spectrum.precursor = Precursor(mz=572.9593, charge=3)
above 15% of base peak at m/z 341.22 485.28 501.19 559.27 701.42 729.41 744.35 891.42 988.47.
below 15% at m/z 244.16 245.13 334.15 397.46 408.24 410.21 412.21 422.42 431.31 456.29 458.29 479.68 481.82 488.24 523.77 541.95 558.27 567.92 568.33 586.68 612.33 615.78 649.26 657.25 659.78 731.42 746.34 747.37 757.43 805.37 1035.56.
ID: RLTGGPFPFWGC(cam)PPK, probability 90%
Modifications: carbamidomethylation on C12 | Calculated monoisotopic mass: 1715.8606 Da | Explained intensity: 56% | From protein: Molybdopterin-guanine dinucleotide biosynthesis protein A (CCNA_02098, A0A0H3C9I1) | Species: Caulobacter vibrioides | Neutral mass: 1715.856 Da | Residues whose order the peaks leave open: R1-G5, P6-F7, G11-C12, P13-K15
Fragment annotation: 245.13 internal PF, 341.22 y3, 485.28 b5, 558.27 y5, 701.42 a7, 729.41 b7, 744.35 y6, 891.42 y7, 988.47 y8

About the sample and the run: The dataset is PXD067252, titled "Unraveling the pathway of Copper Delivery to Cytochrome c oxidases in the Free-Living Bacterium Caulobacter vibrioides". Source species: Caulobacter vibrioides NA1000. Conditions of this sample: strain: NA1000; material: whole cells. Proteins were digested with trypsin. Spectra were acquired on timsTOF Pro.